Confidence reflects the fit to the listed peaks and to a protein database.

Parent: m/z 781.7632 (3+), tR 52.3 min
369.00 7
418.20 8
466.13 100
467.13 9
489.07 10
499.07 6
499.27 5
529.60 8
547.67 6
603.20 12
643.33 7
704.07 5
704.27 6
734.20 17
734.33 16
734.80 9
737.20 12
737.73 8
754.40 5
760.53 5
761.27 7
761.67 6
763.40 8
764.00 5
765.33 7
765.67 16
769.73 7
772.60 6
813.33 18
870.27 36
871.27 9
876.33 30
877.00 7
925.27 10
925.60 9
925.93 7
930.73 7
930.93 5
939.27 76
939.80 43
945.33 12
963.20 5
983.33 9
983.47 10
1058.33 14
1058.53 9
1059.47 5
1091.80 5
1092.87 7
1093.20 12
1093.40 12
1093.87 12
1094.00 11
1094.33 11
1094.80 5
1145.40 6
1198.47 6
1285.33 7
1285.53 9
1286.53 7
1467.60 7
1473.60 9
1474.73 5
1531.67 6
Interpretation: [TMTpro]-LASQGDS[Dehydrated]ISSQLGPIHPPPR
Confidence: 85%
Modified residues: a TMTpro tag on the N-terminus and dehydration on S7 | Calculated monoisotopic mass: 2342.2667 Da | Explained intensity: 61% | Bond coverage: 14 of 19 | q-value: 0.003 | Protein: Far upstream element-binding protein 2 (KHSRP, Q92945) | Protein positions: 123-142 | Stretches of unproven order: S3-Q4, S10-Q11, P14-I15, P18-R20
Assignments: 369.00: y3; 466.13: y4; 603.20: y5; 813.33: y7; 870.27: y8; 983.47: y9; 1198.47: y11; 1285.53: y12; 643.33: y12²⁺; 1467.60: y14; 734.20: y14²⁺; 963.20: y19²⁺; 418.20: b1; 489.07: b2; 704.27: b4; 761.27: b5; 876.33: b6; 945.33: b7; 1058.33: b8; 529.60: b8²⁺; 1145.40: b9; 1473.60: b12; 737.20: b12²⁺; 765.67: b13²⁺; 939.27: b16²⁺; 467.13: y4 M+1; 871.27: y8 M+1; 1286.53: y12 M+1; 1474.73: b12 M+1

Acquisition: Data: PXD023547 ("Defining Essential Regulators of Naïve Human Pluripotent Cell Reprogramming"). The biological source of the sample is Homo sapiens. Sample conditions: material: pluripotent stem cell chromatin; extract: anti-PCGF3+5 chromatin immunoprecipitation (RIME). Digested with trypsin. The spectra come from Orbitrap Fusion Lumos, and fragmentation was by CID. Fragments were measured at unit resolution, so match them within 0.5 m/z.